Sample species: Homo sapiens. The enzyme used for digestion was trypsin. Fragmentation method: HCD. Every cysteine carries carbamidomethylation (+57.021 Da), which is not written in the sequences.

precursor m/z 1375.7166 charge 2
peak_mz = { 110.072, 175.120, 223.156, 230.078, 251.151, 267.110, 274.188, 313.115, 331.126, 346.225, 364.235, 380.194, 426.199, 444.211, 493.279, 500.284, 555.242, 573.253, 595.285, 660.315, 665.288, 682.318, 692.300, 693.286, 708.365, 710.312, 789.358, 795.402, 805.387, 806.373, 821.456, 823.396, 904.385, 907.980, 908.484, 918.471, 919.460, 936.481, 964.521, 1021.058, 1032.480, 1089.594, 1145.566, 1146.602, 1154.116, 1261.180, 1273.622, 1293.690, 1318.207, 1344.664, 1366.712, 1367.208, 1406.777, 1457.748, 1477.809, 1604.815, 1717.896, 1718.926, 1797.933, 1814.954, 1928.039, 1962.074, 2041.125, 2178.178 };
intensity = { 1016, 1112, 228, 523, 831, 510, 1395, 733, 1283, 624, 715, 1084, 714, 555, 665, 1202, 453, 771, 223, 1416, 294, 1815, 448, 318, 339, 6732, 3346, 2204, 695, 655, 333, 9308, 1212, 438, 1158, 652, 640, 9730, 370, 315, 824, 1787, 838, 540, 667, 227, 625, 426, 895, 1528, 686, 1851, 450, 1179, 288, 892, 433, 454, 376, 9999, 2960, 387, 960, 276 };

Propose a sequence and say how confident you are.
DNTIEHLLPLFLAQLKDECPEVR (0.99)

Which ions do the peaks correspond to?
y1	175.120
y2	274.188
y4	500.284
y5	660.315
y6	789.358
y7	904.385
y8	1032.480
y9	1145.566
y10	1273.622
y11	1344.664
y12	1457.748
y13	1604.815
y14	1717.896
y15	1814.954
y15^2	907.980
y16	1928.039
y16^2	964.521
y17	2041.125
y17^2	1021.058
y18	2178.178
y18^2	1089.594
y19^2	1154.116
y21^2	1261.180
y22^2	1318.207
b2	230.078
b3	331.126
b4	444.211
b5	573.253
b6	710.312
b7	823.396
b8	936.481
b11	1293.690
b12	1406.777
b13	1477.809
b17	1962.074
y15-17	1797.933
b3-18	313.115
b4-18	426.199
b5-18	555.242
b6-18	692.300
b6-17	693.286
b7-18	805.387
b7-17	806.373
b8-18	918.471
b8-17	919.460
a6	682.318
a7	795.402
a8	908.484
p-18^2	1366.712
p-17^2	1367.208
internal HL-28	223.156
internal HL	251.151
internal EH	267.110
internal HLL	364.235
internal IEH	380.194
internal IEHL	493.279
Imm-H	110.072